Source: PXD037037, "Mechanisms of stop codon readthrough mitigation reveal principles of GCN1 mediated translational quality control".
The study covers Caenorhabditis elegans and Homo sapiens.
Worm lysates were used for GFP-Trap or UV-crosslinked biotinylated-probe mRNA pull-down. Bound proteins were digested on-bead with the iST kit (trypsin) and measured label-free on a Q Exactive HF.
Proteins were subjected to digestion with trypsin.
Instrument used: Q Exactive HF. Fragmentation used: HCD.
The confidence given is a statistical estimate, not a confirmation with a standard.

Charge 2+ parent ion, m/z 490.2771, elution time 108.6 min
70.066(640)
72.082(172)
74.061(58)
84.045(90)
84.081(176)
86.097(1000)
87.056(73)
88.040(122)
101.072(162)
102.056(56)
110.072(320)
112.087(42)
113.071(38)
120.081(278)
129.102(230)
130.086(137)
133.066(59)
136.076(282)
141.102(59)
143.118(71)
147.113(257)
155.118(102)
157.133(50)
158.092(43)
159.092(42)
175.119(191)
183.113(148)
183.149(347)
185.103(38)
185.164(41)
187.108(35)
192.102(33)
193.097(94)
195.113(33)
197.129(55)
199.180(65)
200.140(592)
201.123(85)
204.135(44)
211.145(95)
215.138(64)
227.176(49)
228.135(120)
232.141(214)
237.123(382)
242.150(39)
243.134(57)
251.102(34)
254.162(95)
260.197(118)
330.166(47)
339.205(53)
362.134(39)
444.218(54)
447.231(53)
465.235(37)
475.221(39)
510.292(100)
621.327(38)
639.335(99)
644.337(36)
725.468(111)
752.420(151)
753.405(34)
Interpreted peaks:
147.11 y1
260.20 y2
510.29 y4
639.34 y5
752.42 y6
228.14 b2
129.10 y1-H2O
130.09 y1-NH3
621.33 y5-H2O
87.06 a1
200.14 a2
330.17 int. LES
84.05 imm. E-H2O
84.08 imm. K-NH3
86.10 imm. L/I
102.06 imm. E
136.08 imm. Y
Candidate sequences:
* NLLESYLK (high, 98%)
Formula: C45H74N10O14; Calculated mass: 978.5386 Da; Precursor error: +1.1 ppm; Matched intensity: 42%; Bond coverage: 5 of 7; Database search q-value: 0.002; From protein: dolichyl-P-Man:Man5GlcNAc2-PP-dolichol alpha-1,3-mannosyltransferase (algn-3, E5QCI3); Position in protein: 564-571; Measured neutral mass: 978.540 Da